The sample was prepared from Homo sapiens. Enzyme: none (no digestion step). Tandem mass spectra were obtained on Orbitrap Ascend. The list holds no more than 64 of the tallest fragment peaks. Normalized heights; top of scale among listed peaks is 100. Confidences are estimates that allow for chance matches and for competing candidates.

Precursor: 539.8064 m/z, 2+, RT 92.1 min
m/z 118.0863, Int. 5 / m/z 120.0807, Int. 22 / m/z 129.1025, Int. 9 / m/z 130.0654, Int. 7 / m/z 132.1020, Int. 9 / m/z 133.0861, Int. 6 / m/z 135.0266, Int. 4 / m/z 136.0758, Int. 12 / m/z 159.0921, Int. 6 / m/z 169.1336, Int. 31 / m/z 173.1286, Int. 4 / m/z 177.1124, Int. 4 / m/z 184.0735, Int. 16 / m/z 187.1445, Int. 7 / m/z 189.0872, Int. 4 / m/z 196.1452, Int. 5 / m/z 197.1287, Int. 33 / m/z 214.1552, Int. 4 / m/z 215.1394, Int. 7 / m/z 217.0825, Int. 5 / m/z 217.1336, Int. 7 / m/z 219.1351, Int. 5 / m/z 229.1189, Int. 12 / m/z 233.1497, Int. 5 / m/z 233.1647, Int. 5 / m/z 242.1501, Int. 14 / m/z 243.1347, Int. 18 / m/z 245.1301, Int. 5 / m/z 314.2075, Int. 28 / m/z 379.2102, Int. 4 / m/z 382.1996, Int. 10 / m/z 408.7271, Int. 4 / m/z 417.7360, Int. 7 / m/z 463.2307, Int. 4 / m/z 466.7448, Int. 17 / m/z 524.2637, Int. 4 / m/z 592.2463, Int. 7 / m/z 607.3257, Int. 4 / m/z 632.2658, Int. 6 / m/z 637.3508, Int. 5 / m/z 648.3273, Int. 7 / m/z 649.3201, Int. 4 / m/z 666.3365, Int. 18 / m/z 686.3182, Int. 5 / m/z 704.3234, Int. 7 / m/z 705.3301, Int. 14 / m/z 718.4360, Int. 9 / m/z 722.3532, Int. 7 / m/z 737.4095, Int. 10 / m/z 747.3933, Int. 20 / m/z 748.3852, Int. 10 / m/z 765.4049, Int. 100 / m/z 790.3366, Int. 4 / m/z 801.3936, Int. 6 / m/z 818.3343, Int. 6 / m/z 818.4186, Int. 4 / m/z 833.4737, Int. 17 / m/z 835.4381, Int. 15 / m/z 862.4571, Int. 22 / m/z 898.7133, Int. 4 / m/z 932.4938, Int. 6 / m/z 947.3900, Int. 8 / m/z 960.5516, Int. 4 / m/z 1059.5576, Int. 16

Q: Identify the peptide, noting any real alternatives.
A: QLHTWVPVV
P(correct): 99%

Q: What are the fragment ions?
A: 118.09 = y1, 314.21 = y3, 242.15 = b2, 379.21 = b3, 666.34 = b5, 765.40 = b6, 862.46 = b7, 463.23 = b4-NH3, 648.33 = b5-H2O, 747.39 = b6-H2O, 748.39 = b6-NH3, 214.16 = a2, 737.41 = a6, 524.26 = internal HTWV, 159.09 = imm W

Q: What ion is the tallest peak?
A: The peak at m/z 765.4049 comes from b6, that is, the first 6 residues (QLHTWV), charge 1+.

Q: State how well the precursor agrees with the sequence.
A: The theoretical value, m/z 539.8058, yields a relative error of +1.0 ppm.

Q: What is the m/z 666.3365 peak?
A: m/z 666.3365, ion b5, the first 5 residues (QLHTW), charge 1+.

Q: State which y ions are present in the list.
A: y1 and y3.